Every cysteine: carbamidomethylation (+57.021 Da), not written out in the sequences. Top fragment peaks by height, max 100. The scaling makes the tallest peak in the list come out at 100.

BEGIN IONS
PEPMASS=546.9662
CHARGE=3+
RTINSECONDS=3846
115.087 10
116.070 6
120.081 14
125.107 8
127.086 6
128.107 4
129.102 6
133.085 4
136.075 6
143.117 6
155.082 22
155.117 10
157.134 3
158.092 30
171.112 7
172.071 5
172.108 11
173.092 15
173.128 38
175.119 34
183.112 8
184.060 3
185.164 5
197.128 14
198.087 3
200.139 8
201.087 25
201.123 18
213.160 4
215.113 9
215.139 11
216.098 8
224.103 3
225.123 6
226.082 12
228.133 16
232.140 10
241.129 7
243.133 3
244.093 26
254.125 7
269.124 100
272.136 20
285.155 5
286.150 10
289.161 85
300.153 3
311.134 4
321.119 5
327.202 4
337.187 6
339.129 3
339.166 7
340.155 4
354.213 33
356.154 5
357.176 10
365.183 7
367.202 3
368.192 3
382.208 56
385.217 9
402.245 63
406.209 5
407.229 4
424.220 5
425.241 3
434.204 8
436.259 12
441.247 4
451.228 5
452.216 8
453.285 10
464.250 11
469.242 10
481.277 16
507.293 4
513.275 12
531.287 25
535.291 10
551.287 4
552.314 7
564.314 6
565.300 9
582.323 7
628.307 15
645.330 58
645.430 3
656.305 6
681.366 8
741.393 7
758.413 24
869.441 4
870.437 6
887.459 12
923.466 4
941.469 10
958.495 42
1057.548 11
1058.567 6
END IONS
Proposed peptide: LSPGNLVAELNEIGGR [99%]
Modifications: none; Monoisotopic mass: 1637.8737 Da; Precursor mass error: +1.9 ppm; Bond coverage: 12 of 15; Residues the ladder does not order: L1-S2, P3-N5
Explained peaks: 127.086 [internal-PG-28]; 143.117 [internal-VA-28]; 155.082 [internal-PG]; 158.092 [y1-17]; 171.112 [internal-VA]; 172.071 [internal-GN]; 173.092 [internal-AE-28]; 173.128 [a2]; 175.119 [y1]; 183.112 [b2-18]; 185.164 [internal-LV-28]; 200.139 [internal-NL-28]; 201.087 [internal-AE]; 201.123 [b2]; 213.160 [internal-LV]; 215.113 [y2-17]; 215.139 [internal-EL-28]; 216.098 [internal-NE-28]; 225.123 [internal-EL-18]; 226.082 [internal-NE-18]; 228.133 [internal-NL]; 232.140 [y2]; 243.133 [internal-EL]; 244.093 [internal-NE]; 269.124 [internal-PGN]; 272.136 [y3-17]; 285.155 [internal-GNL]; 289.161 [y3]; 300.153 [internal-VAE]; 327.202 [internal-NLV]; 337.187 [b4-18]; 339.166 [internal-ELN-18]; 356.154 [internal-SPGN]; 357.176 [internal-ELN]; 382.208 [internal-PGNL]; 385.217 [y4-17]; 402.245 [y4]; 441.247 [a5]; 451.228 [b5-18]; 452.216 [b5-17]; 469.242 [b5]; 481.277 [internal-PGNLV]; 513.275 [y5-18]; 531.287 [y5]; 552.314 [internal-PGNLVA]; 564.314 [b6-18]; 565.300 [b6-17]; 582.323 [b6]; 628.307 [y6-17]; 645.330 [y6]; 741.393 [y7-17]; 758.413 [y7]; 869.441 [y8-18]; 870.437 [y8-17]; 887.459 [y8]; 941.469 [y9-17]; 958.495 [y9]

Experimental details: The protein sample was treated with trypsin for digestion. Fragmentation was done with HCD.